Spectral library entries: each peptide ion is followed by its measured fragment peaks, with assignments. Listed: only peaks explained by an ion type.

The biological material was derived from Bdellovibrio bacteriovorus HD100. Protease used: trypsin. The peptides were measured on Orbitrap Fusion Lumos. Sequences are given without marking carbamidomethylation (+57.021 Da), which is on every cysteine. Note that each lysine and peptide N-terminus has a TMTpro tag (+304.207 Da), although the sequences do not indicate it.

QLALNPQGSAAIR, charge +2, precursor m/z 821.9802
1) 433.27,1000 <b1>
2) 844.52,988 <b5>
3) 1210.69,943 <y12>
4) 799.44,737 <y8>
5) 617.39,668 <b3>
6) 1097.61,606 <y11>
7) 913.49,545 <y9>
8) 1026.56,537 <y10>
9) 546.36,502 <b2>
10) 730.48,462 <b4>
11) 1469.82,457 <b12 M+1>
12) 305.21,335 <whole tag>
13) 405.28,329 <a1>
14) 1338.74,299 <b11-NH3>
15) 1468.83,299 <b12>
16) 813.47,297 <precursor-NH3^2>
17) 782.41,294 <y8-NH3>
18) 812.98,195 <precursor-H2O^2>
19) 574.33,159 <y6>
How sure: 0.99

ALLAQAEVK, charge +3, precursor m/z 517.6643
1) 451.32,1000 <y1>
2) 602.42,732 <b3>
3) 489.34,513 <b2>
4) 673.46,348 <b4>
5) 376.25,267 <b1>
6) 550.39,261 <y2>
7) 679.43,126 <y3>
8) 305.21,116 <whole tag>
9) 750.47,85 <y4>
10) 200.10,81 <internal-AQ>
11) 801.51,69 <b5>
12) 661.42,59 <y3-H2O>
13) 201.09,52 <internal-AE>
14) 574.43,39 <a3>
15) 348.26,39 <a1>
16) 461.34,38 <a2>
17) 861.50,32 <y5-NH3>
How sure: 0.99

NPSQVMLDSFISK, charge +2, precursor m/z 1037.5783
1) 419.26,1000 <b1>
2) 538.35,554 <y2>
3) 830.47,362 <b5>
4) 885.54,345 <y5>
5) 451.32,339 <y1>
6) 731.40,329 <b4>
7) 1655.90,300 <y12>
8) 1244.69,295 <y8>
9) 1189.62,266 <b8>
10) 1000.56,253 <y6>
11) 961.51,216 <b6>
12) 651.43,214 <y3>
13) 1113.65,179 <y7>
14) 391.26,136 <a1>
15) 1029.07,135 <precursor-NH3^2>
16) 1343.76,126 <y9>
17) 603.34,125 <b3>
18) 305.21,122 <whole tag>
19) 1276.65,99 <b9>
20) 1405.70,97 <b10-H2O>
21) 1423.72,96 <b10>
22) 1536.81,94 <b11>
23) 1074.59,92 <b7>
24) 703.40,89 <a4>
25) 798.50,88 <y4>
26) 412.22,82 <internal-PSQV>
27) 1028.57,65 <precursor-H2O^2>
28) 543.26,62 <internal-PSQVM>
29) 802.47,59 <a5>
30) 1471.81,54 <y10>
31) 313.15,52 <internal-PSQ>
32) 713.39,47 <b4-H2O>
33) 933.51,41 <a6>
34) 516.31,32 <b2>
How sure: 0.99